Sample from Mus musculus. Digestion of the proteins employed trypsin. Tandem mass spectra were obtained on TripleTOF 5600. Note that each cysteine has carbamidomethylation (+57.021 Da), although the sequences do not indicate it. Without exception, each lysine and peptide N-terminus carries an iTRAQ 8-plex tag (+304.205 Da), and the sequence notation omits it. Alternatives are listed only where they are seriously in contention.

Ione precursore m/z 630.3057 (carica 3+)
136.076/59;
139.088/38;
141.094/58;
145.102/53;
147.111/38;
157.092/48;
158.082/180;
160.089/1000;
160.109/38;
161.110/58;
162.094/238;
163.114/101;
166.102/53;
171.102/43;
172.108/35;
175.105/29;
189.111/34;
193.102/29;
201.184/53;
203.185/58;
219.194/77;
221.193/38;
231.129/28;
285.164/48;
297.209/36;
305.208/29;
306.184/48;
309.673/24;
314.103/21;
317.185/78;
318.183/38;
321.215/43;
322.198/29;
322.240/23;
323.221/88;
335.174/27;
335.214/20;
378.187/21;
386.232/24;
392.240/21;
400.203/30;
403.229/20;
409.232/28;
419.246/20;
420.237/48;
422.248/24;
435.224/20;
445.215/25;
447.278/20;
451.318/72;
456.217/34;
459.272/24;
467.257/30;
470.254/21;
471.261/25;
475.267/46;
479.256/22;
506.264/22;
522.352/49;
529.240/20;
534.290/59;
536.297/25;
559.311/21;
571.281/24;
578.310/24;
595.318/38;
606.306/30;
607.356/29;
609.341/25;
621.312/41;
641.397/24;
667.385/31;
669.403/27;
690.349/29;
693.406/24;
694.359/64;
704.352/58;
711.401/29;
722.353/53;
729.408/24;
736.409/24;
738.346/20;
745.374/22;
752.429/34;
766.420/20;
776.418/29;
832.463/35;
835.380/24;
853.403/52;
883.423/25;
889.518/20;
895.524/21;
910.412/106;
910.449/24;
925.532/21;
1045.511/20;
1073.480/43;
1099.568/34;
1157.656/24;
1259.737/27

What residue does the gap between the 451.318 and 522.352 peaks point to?
The gap comes to 71.034. The residue that fits is alanine (A), residue mass 71.037.

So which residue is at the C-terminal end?
Lysine (K)

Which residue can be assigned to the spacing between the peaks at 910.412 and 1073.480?
Gap: 163.068 | Match: tyrosine (Y) | Residue mass: 163.063

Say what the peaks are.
{"136.076": "immonium Y", "392.240": "a1", "400.203": "y4-NH3(2+)", "420.237": "b1", "451.318": "y1", "522.352": "y2", "534.290": "b2", "621.312": "b3", "669.403": "y3", "694.359": "a4", "704.352": "b4-H2O", "722.353": "b4", "752.429": "y4-CH4SO", "835.380": "b5-H2O", "853.403": "b5", "910.412": "b6", "1073.480": "b7"}

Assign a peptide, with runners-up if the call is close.
- DNSTMGYM[Oxidation]M[Oxidation]AK (0.99)

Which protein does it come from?
Heat shock protein HSP 90-beta (Hsp90ab1, P11499), residues 613 to 623.

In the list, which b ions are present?
b1, b2, b3, b4, b5, b6 and b7.

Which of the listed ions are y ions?
y1, y2 and y3.